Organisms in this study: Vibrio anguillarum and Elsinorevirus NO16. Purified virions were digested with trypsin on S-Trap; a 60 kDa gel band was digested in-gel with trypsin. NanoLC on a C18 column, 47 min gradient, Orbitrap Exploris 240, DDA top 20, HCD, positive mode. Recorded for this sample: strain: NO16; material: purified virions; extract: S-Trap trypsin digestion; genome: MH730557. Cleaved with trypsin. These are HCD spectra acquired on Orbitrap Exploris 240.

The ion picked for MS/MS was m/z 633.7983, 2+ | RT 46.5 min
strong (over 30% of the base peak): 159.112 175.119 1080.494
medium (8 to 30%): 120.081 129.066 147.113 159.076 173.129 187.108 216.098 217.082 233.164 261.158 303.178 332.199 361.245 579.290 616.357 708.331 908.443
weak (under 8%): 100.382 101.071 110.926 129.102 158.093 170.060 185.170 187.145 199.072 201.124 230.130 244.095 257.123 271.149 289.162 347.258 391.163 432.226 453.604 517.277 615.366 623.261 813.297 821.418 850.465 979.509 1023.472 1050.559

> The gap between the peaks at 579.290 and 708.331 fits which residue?
The interval measures 129.041 and matches glutamate (E), residue mass 129.043.

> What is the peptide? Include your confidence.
{"SVGDSLEFEQR": 0.99}

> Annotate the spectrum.
175.119: y1
303.178: y2
432.226: y3
579.290: y4
708.331: y5
821.418: y6
908.443: y7
1023.472: y8
1080.494: y9
187.108: b2
158.093: y1-NH3
159.112: a2
173.129: int. SL-CO
201.124: int. SL
101.071: Q immonium
120.081: F immonium

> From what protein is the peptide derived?
DUF5666 domain-containing protein (EAY07_15830, A0AAW4AR97, Vibrio anguillarum), residues 48 to 58; the same sequence is also encoded elsewhere (other genes: 1).

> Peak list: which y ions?
y1, y2, y3, y4, y5, y6, y7, y8 and y9.